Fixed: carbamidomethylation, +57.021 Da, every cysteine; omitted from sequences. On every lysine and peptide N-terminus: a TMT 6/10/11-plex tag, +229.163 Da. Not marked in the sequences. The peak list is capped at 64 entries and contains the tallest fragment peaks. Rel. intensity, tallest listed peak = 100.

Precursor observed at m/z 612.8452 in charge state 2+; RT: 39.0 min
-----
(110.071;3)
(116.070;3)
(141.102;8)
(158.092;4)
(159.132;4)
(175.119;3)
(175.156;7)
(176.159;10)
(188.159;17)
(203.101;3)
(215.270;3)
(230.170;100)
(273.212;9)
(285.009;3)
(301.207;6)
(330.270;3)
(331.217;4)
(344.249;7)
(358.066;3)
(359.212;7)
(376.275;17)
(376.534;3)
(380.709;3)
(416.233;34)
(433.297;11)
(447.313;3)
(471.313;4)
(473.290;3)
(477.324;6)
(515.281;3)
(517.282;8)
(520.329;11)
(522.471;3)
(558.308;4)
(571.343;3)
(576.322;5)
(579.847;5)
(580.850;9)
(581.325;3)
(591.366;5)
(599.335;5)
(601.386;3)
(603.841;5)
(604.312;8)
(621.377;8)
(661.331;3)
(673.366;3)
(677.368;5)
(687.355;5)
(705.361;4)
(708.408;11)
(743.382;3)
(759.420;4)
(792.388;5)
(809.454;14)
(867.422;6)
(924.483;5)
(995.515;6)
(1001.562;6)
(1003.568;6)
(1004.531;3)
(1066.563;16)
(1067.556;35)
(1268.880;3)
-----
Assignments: 376.275 = y1 +K, 433.297 = y2 +G, 520.329 = y3 +S, 621.377 = y4 +T, 708.408 = y5 +S, 809.454 = y6 +T, 924.483 = y7 +D, 301.207 = b1 +A, 416.233 = b2 +D, 517.282 = b3 +T, 604.312 = b4 +S, 705.361 = b5 +T, 792.388 = b6 +S, 687.355 = b5-H2O, 273.212 = a1, 576.322 = a4, 677.368 = a5, 603.841 = precursor-H2O++, 230.170 = whole tag
Ranking:
1) ADTSTSGK (prob. 0.99)
Molecular formula: C45[13C]8H91N11[15N]2O19; Precursor error: -0.4 ppm; Intensity explained: 52%; Backbone bonds with an ion: 7 of 7; Protein: TATA-binding protein-associated factor 172 (BTAF1, O14981); Observed mass: 1223.676 Da; Order not fixed by the main ion series: none

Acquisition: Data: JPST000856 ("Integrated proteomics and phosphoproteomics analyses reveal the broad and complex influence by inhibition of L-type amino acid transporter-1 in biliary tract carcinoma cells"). The sample comes from Homo sapiens. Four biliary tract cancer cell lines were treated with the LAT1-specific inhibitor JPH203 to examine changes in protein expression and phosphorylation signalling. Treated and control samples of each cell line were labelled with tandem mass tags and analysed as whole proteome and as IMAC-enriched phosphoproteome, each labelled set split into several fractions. Protease: trypsin. Data were collected on Q Exactive.